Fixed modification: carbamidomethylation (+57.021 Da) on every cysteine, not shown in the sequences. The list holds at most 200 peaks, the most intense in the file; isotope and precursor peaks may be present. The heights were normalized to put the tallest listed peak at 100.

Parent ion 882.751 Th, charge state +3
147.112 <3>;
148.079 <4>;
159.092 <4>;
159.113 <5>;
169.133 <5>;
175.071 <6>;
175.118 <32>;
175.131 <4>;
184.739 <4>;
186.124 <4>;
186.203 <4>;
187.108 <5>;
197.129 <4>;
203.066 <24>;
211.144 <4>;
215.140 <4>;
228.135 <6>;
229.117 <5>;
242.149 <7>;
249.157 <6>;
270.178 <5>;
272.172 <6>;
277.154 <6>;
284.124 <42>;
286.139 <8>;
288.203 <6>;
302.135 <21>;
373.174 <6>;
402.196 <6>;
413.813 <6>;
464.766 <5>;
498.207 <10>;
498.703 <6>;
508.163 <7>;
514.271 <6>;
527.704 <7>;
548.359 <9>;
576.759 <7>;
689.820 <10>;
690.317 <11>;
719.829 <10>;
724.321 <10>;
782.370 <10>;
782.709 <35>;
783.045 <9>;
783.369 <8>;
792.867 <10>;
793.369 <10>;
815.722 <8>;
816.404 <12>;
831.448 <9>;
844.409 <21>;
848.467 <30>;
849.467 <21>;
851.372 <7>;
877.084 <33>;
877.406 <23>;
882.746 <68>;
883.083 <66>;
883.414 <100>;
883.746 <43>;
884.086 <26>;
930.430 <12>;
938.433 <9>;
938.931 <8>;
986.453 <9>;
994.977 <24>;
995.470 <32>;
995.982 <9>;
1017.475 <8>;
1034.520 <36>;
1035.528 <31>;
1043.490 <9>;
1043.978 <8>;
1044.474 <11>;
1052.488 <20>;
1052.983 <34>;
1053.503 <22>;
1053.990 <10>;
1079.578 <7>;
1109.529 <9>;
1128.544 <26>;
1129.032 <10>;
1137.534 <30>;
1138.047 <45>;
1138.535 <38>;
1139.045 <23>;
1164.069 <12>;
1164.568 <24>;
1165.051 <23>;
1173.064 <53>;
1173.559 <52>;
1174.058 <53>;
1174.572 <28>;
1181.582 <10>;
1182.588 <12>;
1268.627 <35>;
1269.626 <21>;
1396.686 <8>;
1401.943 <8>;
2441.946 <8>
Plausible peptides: {"DSVAGLDLGEVGVQSFGEGNEFIIR with a calcium ion in place of two protons (+37.947 Da); the site is not settled": 0.90}
From protein: Protein-export membrane protein SecF (secF, Q6MKZ3)
Fragment ions: {"159.11": "SV-CO internal", "175.07": "a2", "175.12": "y1", "187.11": "SV internal", "203.07": "b2", "228.14": "VQ internal", "229.12": "LD internal", "242.15": "AGL internal", "284.12": "b3-H2O", "286.14": "GLD internal", "288.20": "y2", "302.14": "b3", "373.17": "b4", "548.36": "y4", "782.37": "y22+++", "831.45": "y7-NH3", "844.41": "y24+++", "848.47": "y7", "849.47": "y7 isotope", "877.08": "precursor-NH3+++", "882.75": "precursor+++", "883.08": "precursor+++ isotope", "883.41": "precursor+++ 2nd isotope", "883.75": "precursor+++ 3rd isotope", "938.43": "y17++", "938.93": "y17++ isotope", "986.45": "y18-NH3++", "994.98": "y18++", "995.47": "y18++ isotope", "1034.52": "y9", "1035.53": "y9 isotope", "1043.49": "y19-H2O++", "1043.98": "y19-NH3++", "1044.47": "y19-NH3++ isotope", "1052.49": "y19++", "1052.98": "y19++ isotope", "1128.54": "y21-H2O++", "1129.03": "y21-NH3++", "1137.53": "y21++", "1164.07": "y22-H2O++", "1164.57": "y10-NH3", "1173.06": "y22++", "1173.56": "y22++ isotope", "1174.06": "y22++ 2nd isotope", "1181.58": "y10", "1182.59": "y10 isotope", "1268.63": "y11", "1269.63": "y11 isotope", "1396.69": "y12"}

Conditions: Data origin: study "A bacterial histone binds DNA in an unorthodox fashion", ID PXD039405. The sample: organism: Bdellovibrio bacteriovorus; material: cells; extract: whole cell extract; method: Q Exactive, HCD, 120 min gradient. enzyme=trypsin. Spectra were acquired by HCD fragmentation.